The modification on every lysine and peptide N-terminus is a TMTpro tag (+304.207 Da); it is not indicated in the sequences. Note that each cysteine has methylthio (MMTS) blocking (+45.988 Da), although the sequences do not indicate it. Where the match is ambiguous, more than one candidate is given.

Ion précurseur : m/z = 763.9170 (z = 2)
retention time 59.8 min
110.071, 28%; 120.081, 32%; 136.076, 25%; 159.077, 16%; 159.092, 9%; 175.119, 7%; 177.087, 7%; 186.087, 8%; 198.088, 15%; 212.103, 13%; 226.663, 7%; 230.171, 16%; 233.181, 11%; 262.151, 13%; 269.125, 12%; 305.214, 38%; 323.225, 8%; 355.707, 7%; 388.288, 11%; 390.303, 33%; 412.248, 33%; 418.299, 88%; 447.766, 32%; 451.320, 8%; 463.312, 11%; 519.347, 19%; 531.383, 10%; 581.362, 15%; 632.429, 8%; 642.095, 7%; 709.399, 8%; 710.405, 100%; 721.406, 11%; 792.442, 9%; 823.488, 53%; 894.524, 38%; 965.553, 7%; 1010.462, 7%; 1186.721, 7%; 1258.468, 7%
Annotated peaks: y2 +GT (177.09); b1 +I (418.30); b2 +Y (581.36); b3 +E (710.41); b4 +L (823.49); b5 +A (894.52); y2-18 (159.08); a1 (390.30); int AGG (186.09); immonium Y (136.08); intact tag (305.21)
Peptide call: IYELAAGGTAVGT (confident, 99%)
Calculated monoisotopic mass: 1525.8313 Da | Matched intensity: 53% | Backbone bonds with an ion: 6 of 12 | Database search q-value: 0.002 | Protein's organism: Homo sapiens | Neutral mass: 1525.819 Da | Stretches of unproven order: A6-V11, G12-T13

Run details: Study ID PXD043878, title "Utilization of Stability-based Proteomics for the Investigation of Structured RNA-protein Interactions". The sample is from Homo sapiens. Sample details: strain: LNCaP; material: nuclear lysate. For digestion, trypsin was used. Instrument: Orbitrap Exploris 480, HCD.